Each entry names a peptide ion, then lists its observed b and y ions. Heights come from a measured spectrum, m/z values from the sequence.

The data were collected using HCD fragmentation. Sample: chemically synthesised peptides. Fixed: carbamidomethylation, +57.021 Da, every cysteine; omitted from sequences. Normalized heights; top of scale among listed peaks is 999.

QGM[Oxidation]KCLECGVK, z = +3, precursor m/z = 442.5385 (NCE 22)
147.113 250 y1
186.087 20 b2
232.120 90 y4^2
246.181 40 y2
296.642 50 y5^2
303.203 180 y3
311.128 30 b5^2
333.123 10 b3
353.184 60 y6^2
367.670 40 b6^2
432.191 80 b7^2
433.199 180 y7^2
461.218 40 b4
463.233 929 y4
497.246 280 y8^2
540.717 20 b9^2
570.764 120 y9^2
590.251 60 b10^2
592.276 999 y5
599.275 380 y10^2
621.248 10 b5
705.360 200 y6
865.391 40 y7

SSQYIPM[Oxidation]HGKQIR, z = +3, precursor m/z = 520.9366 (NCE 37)
175.071 110 b2
175.119 70 y1
288.203 20 y2
303.130 50 b3
369.722 290 y6^2
443.240 120 y7^2
466.193 40 b4
491.766 999 y8^2
544.357 50 y4
548.308 110 y9^2
601.378 270 y5
629.840 30 y10^2
738.437 290 y6
885.472 20 y7
982.525 140 y8

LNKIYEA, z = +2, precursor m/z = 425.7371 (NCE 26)
219.098 117 y2
228.134 130 b2
356.229 143 b3
382.161 78 y3
469.313 999 b4
632.377 726 b5
761.419 532 b6